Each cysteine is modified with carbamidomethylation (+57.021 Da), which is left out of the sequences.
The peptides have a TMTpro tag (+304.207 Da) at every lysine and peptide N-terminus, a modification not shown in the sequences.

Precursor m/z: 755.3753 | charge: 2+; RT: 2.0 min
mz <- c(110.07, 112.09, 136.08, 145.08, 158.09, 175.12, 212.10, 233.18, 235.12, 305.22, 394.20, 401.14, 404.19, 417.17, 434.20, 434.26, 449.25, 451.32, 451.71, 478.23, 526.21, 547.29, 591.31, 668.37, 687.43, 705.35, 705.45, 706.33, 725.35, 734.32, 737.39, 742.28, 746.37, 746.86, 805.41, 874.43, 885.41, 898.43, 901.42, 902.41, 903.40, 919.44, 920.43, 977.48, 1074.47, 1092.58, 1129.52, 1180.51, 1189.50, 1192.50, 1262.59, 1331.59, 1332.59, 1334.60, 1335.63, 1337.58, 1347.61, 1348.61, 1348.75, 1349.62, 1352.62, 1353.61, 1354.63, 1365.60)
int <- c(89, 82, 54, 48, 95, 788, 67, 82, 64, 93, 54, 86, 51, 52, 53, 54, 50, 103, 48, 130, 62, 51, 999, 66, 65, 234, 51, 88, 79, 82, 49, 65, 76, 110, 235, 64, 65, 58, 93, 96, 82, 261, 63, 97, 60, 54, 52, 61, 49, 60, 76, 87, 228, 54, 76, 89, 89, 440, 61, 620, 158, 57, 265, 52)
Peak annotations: 112.09 = imm(R-NH3) | 158.09 = y1-NH3+ | 175.12 = y1+ | 394.20 = y7-H2O++ | 451.71 = y8-H2O++ | 478.23 = y4+ | 591.31 = y5+ | 705.35 = b4+ | 706.33 = y6+ | 746.37 = precursor-H2O++ | 746.86 = precursor-NH3++ | 805.41 = y7+ | 902.41 = b6-NH3+ | 903.40 = y8-NH3+ | 919.44 = b6+ | 920.43 = y8+ | 1074.47 = y10-NH3+ | 1335.63 = b10+
Best hit: NNGDVDLTSDR
Posterior probability: 99%
Mods: only the fixed ones; Formula: C54[13C]7H101N17[15N]2O25; Mass error: -2.1 ppm; Matched intensity: 45%; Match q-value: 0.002; Protein: Contactin-1 (CNTN1, Q12860); Position in protein: 80-90; Residues the ladder does not order: N1-G3, T8-D10

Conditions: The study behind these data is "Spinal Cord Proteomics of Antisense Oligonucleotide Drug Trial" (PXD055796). The sample was prepared from Homo sapiens. Sample conditions: run type: fraction series; material: spinal cord tissue; extract: high-pH reversed-phase peptide fraction; fraction: 23. Proteolysis: trypsin. MS instrument: Orbitrap Astral | fragmentation: HCD.